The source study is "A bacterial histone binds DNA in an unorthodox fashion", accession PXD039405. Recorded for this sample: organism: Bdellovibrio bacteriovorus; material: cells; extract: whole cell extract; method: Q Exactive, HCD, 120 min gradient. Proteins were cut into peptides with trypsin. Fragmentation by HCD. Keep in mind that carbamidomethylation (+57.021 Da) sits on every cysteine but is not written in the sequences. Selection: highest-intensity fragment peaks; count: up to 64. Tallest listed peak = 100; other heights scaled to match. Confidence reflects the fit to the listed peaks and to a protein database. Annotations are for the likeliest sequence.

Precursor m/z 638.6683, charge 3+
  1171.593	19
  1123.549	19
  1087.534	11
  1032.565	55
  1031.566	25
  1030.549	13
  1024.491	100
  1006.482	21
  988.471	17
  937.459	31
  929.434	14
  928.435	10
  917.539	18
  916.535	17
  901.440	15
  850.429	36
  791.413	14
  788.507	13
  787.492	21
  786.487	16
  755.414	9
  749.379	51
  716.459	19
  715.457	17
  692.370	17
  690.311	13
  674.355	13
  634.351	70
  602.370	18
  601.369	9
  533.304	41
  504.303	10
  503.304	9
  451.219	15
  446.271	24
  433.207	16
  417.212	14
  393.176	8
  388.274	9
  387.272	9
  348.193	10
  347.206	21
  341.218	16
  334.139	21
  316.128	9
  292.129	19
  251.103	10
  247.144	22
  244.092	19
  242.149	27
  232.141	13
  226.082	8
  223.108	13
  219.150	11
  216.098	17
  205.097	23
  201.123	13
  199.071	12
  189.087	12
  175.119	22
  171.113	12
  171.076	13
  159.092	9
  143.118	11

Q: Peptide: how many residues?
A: Its length is 18 residues.

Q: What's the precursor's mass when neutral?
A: The neutral mass is 1912.983 Da, from (m/z − 1.00728) × 3.

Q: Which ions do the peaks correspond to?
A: {"y(1) +R": 175.12, "y(3) +TA": 347.21, "y(4) +V": 446.27, "y(5) +S": 533.30, "y(6) +T": 634.35, "y(7) +D": 749.38, "y(8) +T": 850.43, "y(9) +S": 937.46, "y(10) +S": 1024.49, "y(11) +V": 1123.55, "b(2) +YS": 251.10, "b(4) +TV": 451.22, "y(10)-H2O": 1006.48, "b(3)-H2O": 334.14, "b(4)-H2O": 433.21, "b(6)-H2O": 674.36, "a(2)": 223.11, "int(ST-H2O)": 171.08, "int(ST)": 189.09, "int(TV)": 201.12, "int(LQ)": 242.15, "int(VLQ)": 341.22}

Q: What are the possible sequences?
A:
1. YSTVLQVVSSTDTSVTAR, 0.99

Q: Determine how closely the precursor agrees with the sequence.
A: Error +4.6 ppm vs. calculated m/z 638.6653.

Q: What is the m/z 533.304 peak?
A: m/z 533.304 is labelled y(5), which refers to the last 5 residues (SVTAR), charge 1+.

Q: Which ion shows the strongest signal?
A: You are looking at y(10) at m/z 1024.491, which corresponds to the last 10 residues (SSTDTSVTAR), charge 1+.

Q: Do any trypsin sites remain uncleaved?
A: It has none.